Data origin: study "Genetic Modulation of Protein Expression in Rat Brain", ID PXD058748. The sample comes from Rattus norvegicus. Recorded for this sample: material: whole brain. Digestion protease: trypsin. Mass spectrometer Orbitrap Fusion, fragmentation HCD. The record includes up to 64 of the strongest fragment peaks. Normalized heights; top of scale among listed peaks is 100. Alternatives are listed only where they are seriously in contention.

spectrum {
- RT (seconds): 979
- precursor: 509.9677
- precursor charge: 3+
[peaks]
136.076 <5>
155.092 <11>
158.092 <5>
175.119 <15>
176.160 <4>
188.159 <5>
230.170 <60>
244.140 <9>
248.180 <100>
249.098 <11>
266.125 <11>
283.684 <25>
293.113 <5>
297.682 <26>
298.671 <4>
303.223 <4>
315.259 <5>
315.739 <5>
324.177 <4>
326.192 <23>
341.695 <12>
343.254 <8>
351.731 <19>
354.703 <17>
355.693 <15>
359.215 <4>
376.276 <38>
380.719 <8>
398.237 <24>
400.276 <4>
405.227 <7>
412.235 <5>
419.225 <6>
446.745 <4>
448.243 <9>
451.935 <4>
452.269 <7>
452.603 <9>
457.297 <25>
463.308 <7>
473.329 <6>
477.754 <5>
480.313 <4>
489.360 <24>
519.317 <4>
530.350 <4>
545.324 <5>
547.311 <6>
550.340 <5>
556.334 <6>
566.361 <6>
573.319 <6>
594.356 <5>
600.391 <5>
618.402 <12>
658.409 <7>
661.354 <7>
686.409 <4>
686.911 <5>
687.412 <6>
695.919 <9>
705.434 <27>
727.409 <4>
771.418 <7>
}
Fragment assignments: 376.276 [y1], 489.360 [y2], 618.402 [y3], 705.434 [y4], 298.671 [b3^2], 355.693 [b4^2], 412.235 [b5^2], 600.391 [y3-H2O], 446.745 [b6-H2O^2], 230.170 [intact tag]
Sequence: (tmt)-HQTNISELK(tmt) (prob. 0.99)
Mods: a TMT 6/10/11-plex tag on the N-terminus and a TMT 6/10/11-plex tag on K9; Chemical formula: C61[13C]8H116N16[15N]2O20; Theoretical neutral mass: 1526.8822 Da; Mass error: -0.6 ppm; Bond coverage: 6 of 8; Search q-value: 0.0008; Measured neutral mass: 1526.881 Da; Residues the ladder does not order: H1-T3